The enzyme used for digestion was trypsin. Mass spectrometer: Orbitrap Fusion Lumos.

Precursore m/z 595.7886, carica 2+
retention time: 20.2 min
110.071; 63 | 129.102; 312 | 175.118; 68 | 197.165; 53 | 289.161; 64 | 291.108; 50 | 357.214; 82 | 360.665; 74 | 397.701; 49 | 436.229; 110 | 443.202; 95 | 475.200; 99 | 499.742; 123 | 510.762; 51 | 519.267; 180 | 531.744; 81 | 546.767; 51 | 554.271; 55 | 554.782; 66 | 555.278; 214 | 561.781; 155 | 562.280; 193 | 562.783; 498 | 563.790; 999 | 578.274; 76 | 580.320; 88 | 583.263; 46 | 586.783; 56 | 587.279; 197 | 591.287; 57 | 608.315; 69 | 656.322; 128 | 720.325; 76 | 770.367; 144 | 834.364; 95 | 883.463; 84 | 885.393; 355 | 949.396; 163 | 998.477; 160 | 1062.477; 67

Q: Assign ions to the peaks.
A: 110.071 = immonium H, 175.118 = y1, 289.161 = y3, 357.214 = b3, 360.665 = y6^2, 436.229 = y4, 443.202 = b7-NH3^2, 475.200 = y8^2, 499.742 = y9-CH4SO^2, 519.267 = y5-CH4SO, 531.744 = y9^2, 563.790 = p-CH4SO^2, 580.320 = a5, 583.263 = y5, 586.783 = p-H2O^2, 587.279 = p-NH3^2, 591.287 = b5-NH3, 608.315 = b5, 656.322 = y6-CH4SO, 720.325 = y6, 770.367 = y7-CH4SO, 834.364 = y7, 885.393 = b7-NH3, 949.396 = y8, 998.477 = y9-CH4SO, 1062.477 = y9

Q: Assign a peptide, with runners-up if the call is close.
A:
- KLDNHM(+15.99)FGGR 0.99

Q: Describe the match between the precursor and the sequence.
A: Taking 595.7904 as the calculated m/z, the error equals -3.0 ppm.

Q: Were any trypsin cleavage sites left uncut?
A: 1 (after K1).